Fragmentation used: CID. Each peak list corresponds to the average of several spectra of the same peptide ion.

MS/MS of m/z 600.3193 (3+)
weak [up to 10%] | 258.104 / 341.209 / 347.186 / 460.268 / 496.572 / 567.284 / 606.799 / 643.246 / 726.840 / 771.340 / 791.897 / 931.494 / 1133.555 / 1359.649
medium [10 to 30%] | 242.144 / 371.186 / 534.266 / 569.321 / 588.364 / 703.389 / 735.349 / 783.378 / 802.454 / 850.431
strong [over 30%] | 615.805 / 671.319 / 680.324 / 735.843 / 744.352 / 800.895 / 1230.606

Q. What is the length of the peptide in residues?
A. Residue count: 16.

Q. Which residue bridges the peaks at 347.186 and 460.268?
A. A residue mass of 113.084, that of leucine or isoleucine (L/I), matches the observed gap of 113.082.

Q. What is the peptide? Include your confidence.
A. VVIQEPSDEVDKLAEK
Est. probability: 99%
Alternative assignments: none

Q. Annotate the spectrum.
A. 242.144 -> int IQ, 258.104 -> int QE, 341.209 -> int VIQ, 347.186 -> y(3), 371.186 -> int IQE, 460.268 -> y(4), 496.572 -> y(13)+++, 534.266 -> y(14)+++, 567.284 -> y(10)++, 569.321 -> b(5), 588.364 -> y(5), 606.799 -> y(11)-H2O++, 615.805 -> y(11)++, 643.246 -> int PSDEVD, 671.319 -> y(12)-H2O++, 680.324 -> y(12)++, 703.389 -> y(6), 735.349 -> y(13)-H2O++, 735.843 -> y(13)-NH3++, 744.352 -> y(13)++, 791.897 -> y(14)-H2O++, 800.895 -> y(14)++, 802.454 -> y(7), 850.431 -> y(15)++, 931.494 -> y(8), 1133.555 -> y(10), 1230.606 -> y(11), 1359.649 -> y(12)